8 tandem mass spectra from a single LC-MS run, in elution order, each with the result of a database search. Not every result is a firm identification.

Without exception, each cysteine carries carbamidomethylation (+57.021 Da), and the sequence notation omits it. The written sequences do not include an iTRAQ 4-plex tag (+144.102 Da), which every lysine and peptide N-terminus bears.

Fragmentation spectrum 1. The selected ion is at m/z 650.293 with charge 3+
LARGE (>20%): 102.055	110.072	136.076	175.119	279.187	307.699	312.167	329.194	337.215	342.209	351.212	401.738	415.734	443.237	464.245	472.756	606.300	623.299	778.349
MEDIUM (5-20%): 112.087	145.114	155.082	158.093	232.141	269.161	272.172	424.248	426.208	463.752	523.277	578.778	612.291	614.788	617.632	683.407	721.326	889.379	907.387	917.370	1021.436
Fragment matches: 175.119 is y1, 232.141 is y2, 329.194 is y3, 443.237 is y4, 606.300 is y5, 721.326 is y6, 778.349 is y7, 907.387 is y8, 1021.436 is y9, 158.093 is y1-NH3, 312.167 is y3-NH3, 426.208 is y4-NH3, 889.379 is y8-H2O, 279.187 is b3-H3PO4 2+, 307.699 is b4-H3PO4 2+, 351.212 is b5-H3PO4 2+, 415.734 is b6-H3PO4 2+, 472.756 is b7-H3PO4 2+, 623.299 is b10-H3PO4 2+, 617.632 is precursor-H3PO4 3+, 155.082 is internal-PG, 102.055 is Imm-E, 112.087 is Imm-R-NH3, 136.076 is Imm-Y
Best match: KAS[Phospho]GSENEGDYNPGR [very likely]
Calculated monoisotopic mass: 1947.8567 Da; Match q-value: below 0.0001; Stretches of unproven order: K1-E6

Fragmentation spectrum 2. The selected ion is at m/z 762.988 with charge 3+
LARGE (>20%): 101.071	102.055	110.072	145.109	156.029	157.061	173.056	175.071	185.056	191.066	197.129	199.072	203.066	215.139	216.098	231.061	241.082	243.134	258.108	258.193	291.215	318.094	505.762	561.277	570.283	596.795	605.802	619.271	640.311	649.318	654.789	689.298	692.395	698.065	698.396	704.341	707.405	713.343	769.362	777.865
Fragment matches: 191.066 is y2, 258.193 is b1, 619.271 is b9 2+, 654.789 is b10 2+, 173.056 is y2-H2O, 707.405 is b5-H2O, 505.762 is b8-H3PO4 2+, 570.283 is b9-H3PO4 2+, 605.802 is b10-H3PO4 2+, 649.318 is b11-H3PO4 2+, 689.298 is b11-H2O 2+, 713.343 is b12-H3PO4 2+, 777.865 is b13-H3PO4 2+, 318.094 is internal-SDD, 101.071 is Imm-Q, 102.055 is Imm-E, 110.072 is Imm-H, 145.109 is tag ion
Best match: IHRSSSS[Phospho]EEASQELESDDG [long shot]; alternatively IHRSSS[Phospho]SEEASQELESDDG [long shot]; alternatively IHRSS[Phospho]SSEEASQELESDDG [long shot]; alternatively IHRS[Phospho]SSSEEASQELESDDG [long shot]

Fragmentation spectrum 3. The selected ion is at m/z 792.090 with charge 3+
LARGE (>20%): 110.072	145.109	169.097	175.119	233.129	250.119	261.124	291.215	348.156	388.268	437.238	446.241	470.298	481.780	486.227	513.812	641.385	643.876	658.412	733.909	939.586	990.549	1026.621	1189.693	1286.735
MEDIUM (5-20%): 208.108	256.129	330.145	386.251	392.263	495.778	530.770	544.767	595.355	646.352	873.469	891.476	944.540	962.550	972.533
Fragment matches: 175.119 is y1, 658.412 is y4, 386.251 is y5 2+, 939.586 is y7, 470.298 is y7 2+, 1026.621 is y8, 513.812 is y8 2+, 1189.693 is y9, 1286.735 is y10, 643.876 is y10 2+, 544.767 is b8 2+, 641.385 is y4-NH3, 891.476 is b7-H3PO4, 446.241 is b7-H3PO4 2+, 486.227 is b7-H2O 2+, 990.549 is b8-H3PO4, 495.778 is b8-H3PO4 2+, 169.097 is internal-PA, 233.129 is internal-PY-CO, 256.129 is internal-SPA, 261.124 is internal-PY, 330.145 is internal-PYS-H2O, 348.156 is internal-PYS, 145.109 is tag ion
Best match: KSS[Phospho]SSSGVPYSPAIPNKR [long shot]; alternatively KS[Phospho]SSSSGVPYSPAIPNKR [long shot]; alternatively KSSS[Phospho]SSGVPYSPAIPNKR [long shot]; alternatively KSSSS[Phospho]SGVPYSPAIPNKR [long shot]

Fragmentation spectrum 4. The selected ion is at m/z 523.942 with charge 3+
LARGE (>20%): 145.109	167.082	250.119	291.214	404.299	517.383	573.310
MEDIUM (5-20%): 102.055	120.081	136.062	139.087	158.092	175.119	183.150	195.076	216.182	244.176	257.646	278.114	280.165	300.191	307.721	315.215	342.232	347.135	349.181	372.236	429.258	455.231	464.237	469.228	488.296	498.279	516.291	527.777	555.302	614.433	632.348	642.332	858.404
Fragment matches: 291.214 is y1, 404.299 is y2, 517.383 is y3, 614.433 is y4, 307.721 is y4 2+, 244.176 is b1, 315.215 is b2, 372.236 is b3, 429.258 is b4, 516.291 is b5, 573.310 is b6, 342.232 is y5-H3PO4 2+, 498.279 is b5-H2O, 555.302 is b6-H2O, 642.332 is b7-H2O, 858.404 is b9-H3PO4, 216.182 is a1, 488.296 is a5, 102.055 is Imm-E, 145.109 is tag ion
Best match: VAGGSGSES[Phospho]PLLK [very likely]
Calculated monoisotopic mass: 1568.8055 Da; Stretches of unproven order: S7-S9

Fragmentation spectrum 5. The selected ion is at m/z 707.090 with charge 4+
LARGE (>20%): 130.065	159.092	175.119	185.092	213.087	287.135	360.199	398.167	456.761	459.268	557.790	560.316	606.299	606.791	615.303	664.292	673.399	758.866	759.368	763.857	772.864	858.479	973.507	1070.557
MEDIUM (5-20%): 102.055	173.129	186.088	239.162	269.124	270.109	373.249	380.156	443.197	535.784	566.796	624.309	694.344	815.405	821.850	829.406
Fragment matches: 175.119 is y1, 360.199 is y3, 459.268 is y4, 560.316 is y5, 673.399 is y6, 858.479 is y8, 973.507 is y9, 1070.557 is y10, 535.784 is y10 2+, 664.292 is b10 2+, 443.197 is b10 3+, 821.850 is b12 2+, 456.761 is b7-H3PO4 2+, 557.790 is b9-H3PO4 2+, 615.303 is b10-H3PO4 2+, 772.864 is b12-H3PO4 2+, 829.406 is b13-H3PO4 2+, 185.092 is internal-PD-CO, 186.088 is internal-GQ, 213.087 is internal-PD, 270.109 is internal-PDG, 398.167 is internal-PDGQ, 102.055 is Imm-E, 159.092 is Imm-W
Best match: T[Phospho]LGRRDSSDDWEIPDGQITVGQR [toss-up]; alternatively TLGRRDS[Phospho]SDDWEIPDGQITVGQR [long shot]

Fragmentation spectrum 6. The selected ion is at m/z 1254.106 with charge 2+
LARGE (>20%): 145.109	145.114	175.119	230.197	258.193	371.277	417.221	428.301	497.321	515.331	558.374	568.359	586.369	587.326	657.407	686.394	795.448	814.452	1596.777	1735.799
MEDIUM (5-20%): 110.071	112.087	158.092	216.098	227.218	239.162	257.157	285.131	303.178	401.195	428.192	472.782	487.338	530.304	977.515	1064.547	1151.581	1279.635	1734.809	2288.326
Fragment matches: 175.119 is y1, 303.178 is y2, 417.221 is y3, 530.304 is y4, 587.326 is y5, 686.394 is y6, 814.452 is y7, 977.515 is y8, 1064.547 is y9, 1151.581 is y10, 1279.635 is y11, 1596.777 is y14, 258.193 is b1, 371.277 is b2, 428.301 is b3, 515.331 is b4, 586.369 is b5, 657.407 is b6, 158.092 is y1-NH3, 497.321 is b4-H2O, 568.359 is b5-H2O, 230.197 is a1, 487.338 is a4, 558.374 is a5, 216.098 is internal-QS, 112.087 is Imm-R-NH3, 145.109 is tag ion
Best match: LLGSAASS[Phospho]PGYQSSYQVGINQR [likely]; alternatively LLGSAAS[Phospho]SPGYQSSYQVGINQR [long shot]

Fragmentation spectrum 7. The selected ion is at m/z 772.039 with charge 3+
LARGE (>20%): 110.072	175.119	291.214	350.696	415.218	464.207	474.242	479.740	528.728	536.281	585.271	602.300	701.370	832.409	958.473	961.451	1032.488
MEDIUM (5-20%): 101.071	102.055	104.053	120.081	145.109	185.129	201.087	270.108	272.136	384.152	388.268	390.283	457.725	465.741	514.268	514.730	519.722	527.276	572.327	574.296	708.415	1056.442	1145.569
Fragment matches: 175.119 is y1, 474.242 is y4, 602.300 is y5, 701.370 is y6, 832.409 is y7, 961.451 is y8, 1032.488 is y9, 1145.569 is y10, 464.207 is b6 2+, 1056.442 is b7, 528.728 is b7 2+, 585.271 is b8 2+, 272.136 is y2-NH3, 572.327 is b4-H3PO4, 350.696 is b5-H3PO4 2+, 415.218 is b6-H3PO4 2+, 958.473 is b7-H3PO4, 479.740 is b7-H3PO4 2+, 519.722 is b7-H2O 2+, 536.281 is b8-H3PO4 2+, 185.129 is internal-LA, 201.087 is internal-AE, 101.071 is Imm-Q, 102.055 is Imm-E, 104.053 is Imm-M, 145.109 is tag ion
Best match: TRTS[Phospho]QEELLAEMVQGQNR [toss-up]; alternatively T[Phospho]RTSQEELLAEMVQGQNR [toss-up]; alternatively TRT[Phospho]SQEELLAEMVQGQNR [long shot]

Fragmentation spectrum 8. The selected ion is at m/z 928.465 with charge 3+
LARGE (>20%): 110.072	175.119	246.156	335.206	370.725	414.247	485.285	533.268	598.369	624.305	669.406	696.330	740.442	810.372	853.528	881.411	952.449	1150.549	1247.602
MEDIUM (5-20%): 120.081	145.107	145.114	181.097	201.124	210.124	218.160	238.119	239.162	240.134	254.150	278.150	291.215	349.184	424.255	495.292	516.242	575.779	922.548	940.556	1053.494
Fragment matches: 175.119 is y1, 349.184 is y3, 533.268 is y5, 696.330 is y6, 810.372 is y7, 881.411 is y8, 952.449 is y9, 1053.494 is y10, 1150.549 is y11, 575.779 is y11 2+, 1247.602 is y12, 624.305 is y12 2+, 246.156 is b1, 414.247 is b3, 485.285 is b4, 598.369 is b5, 669.406 is b6, 740.442 is b7, 853.528 is b8, 940.556 is b9, 516.242 is y5-NH3, 922.548 is b9-H2O, 218.160 is a1, 201.124 is internal-LS, 240.134 is internal-PAA, 424.255 is internal-PAALA, 495.292 is internal-PAALAA
Best match: TPAALAALSLTGSGT[Phospho]PPTAANYPSSSR [toss-up]; alternatively TPAALAALSLT[Phospho]GSGTPPTAANYPSSSR [long shot]; alternatively TPAALAALSLTGS[Phospho]GTPPTAANYPSSSR [long shot]

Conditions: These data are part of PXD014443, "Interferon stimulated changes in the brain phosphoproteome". The biological material was derived from Mus musculus. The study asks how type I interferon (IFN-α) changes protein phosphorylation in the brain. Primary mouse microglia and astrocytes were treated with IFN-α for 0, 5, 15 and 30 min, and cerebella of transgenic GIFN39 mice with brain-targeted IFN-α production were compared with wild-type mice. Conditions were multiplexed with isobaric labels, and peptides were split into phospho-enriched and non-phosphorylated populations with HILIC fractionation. Recorded for this sample: material: primary astrocytes; extract: singly phosphorylated peptides; fraction: 2. Protease: trypsin. Note that the instrument was Q Exactive.